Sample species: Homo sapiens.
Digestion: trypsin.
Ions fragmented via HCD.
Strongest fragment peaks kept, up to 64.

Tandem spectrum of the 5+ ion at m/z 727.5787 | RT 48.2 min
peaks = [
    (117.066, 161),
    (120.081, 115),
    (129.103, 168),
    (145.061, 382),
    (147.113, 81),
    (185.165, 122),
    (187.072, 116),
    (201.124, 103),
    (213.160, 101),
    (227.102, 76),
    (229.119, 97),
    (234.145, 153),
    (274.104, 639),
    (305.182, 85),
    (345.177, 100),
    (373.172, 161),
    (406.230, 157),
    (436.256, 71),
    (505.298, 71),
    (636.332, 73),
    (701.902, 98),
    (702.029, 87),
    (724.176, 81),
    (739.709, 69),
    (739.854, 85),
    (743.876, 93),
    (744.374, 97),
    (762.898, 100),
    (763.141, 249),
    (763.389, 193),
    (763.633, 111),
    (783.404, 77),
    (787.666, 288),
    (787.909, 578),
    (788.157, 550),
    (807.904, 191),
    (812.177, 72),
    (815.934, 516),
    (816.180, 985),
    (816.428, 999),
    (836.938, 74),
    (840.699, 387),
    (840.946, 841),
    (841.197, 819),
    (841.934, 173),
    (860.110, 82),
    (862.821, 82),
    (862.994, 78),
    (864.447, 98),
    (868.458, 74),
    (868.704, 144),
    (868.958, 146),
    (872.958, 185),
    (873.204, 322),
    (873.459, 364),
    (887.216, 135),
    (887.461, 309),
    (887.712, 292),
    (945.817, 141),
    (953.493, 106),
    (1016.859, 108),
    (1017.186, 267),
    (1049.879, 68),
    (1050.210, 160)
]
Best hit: SGEVLVNVKEHSRQINDIQLSRDMTMFVTASK selected as M+1
P(correct): 0.90
Other candidates: n/a
Modified residues: none | Share of listed intensity explained: 32% | Species: Homo sapiens | Order not shown by the fragments: S1-G2, N7-V8, K9-E10, H11-D17, L20-D23, M24-T25, M26-F27
Fragment assignments: [(147.113, "y1"), (234.145, "y2"), (305.182, "y3"), (406.230, "y4"), (505.298, "y5"), (783.404, "y7"), (743.876, "y13²⁺"), (807.904, "y14²⁺"), (864.447, "y15²⁺"), (860.110, "y22³⁺"), (945.817, "y24³⁺"), (1016.859, "y26³⁺"), (1049.879, "y27³⁺"), (145.061, "b2"), (274.104, "b3"), (373.172, "b4"), (953.493, "b17²⁺"), (873.459, "b23³⁺"), (129.103, "y1-H2O"), (887.461, "b16-NH3²⁺"), (117.066, "a2"), (345.177, "a4"), (120.081, "imm F"), (744.374, "y13²⁺ M+1"), (1017.186, "y26³⁺ M+1"), (1050.210, "y27³⁺ M+1")]